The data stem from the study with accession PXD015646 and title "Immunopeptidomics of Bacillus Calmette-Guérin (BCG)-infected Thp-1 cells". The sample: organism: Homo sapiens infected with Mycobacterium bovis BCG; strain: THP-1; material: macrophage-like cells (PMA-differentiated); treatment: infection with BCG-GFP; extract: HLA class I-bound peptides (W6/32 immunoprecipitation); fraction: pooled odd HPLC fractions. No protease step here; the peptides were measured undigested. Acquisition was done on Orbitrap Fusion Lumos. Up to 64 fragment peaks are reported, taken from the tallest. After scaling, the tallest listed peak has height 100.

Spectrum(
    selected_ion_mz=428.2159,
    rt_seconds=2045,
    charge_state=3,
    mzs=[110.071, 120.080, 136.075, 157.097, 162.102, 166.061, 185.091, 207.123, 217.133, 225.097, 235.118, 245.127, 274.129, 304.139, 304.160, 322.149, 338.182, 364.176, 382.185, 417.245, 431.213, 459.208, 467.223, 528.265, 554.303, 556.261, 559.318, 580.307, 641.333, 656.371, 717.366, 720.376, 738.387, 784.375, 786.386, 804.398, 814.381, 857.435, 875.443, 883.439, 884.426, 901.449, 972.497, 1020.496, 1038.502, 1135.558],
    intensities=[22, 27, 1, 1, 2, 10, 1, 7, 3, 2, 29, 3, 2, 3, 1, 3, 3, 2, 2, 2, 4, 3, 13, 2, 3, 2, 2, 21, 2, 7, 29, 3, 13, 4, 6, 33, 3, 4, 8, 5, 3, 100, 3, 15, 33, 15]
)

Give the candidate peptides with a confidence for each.
FPHPSHIERY (almost certain)

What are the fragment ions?
110.07: imm H | 120.08: imm F | 136.08: imm Y | 157.10: PS-CO internal | 185.09: PS internal | 207.12: PH-CO internal | 217.13: a(2) | 225.10: SH internal | 235.12: PH internal | 245.13: b(2) | 304.14: HPS-H2O internal | 322.15: HPS internal | 338.18: y(2) | 364.18: b(3)-H2O | 382.19: b(3) | 459.21: HPSH internal | 467.22: y(3) | 556.26: PHPSH internal | 580.31: y(4) | 717.37: y(5) | 720.38: PSHIER internal | 786.39: y(6)-H2O | 804.40: y(6) | 883.44: y(7)-H2O | 884.43: y(7)-NH3 | 901.45: y(7) | 1020.50: y(8)-H2O | 1038.50: y(8) | 1135.56: y(9)

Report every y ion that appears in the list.
y2, y3, y4, y5, y6, y7, y8 and y9.

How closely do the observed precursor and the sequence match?
Expected m/z 428.2158; deviation +0.3 ppm.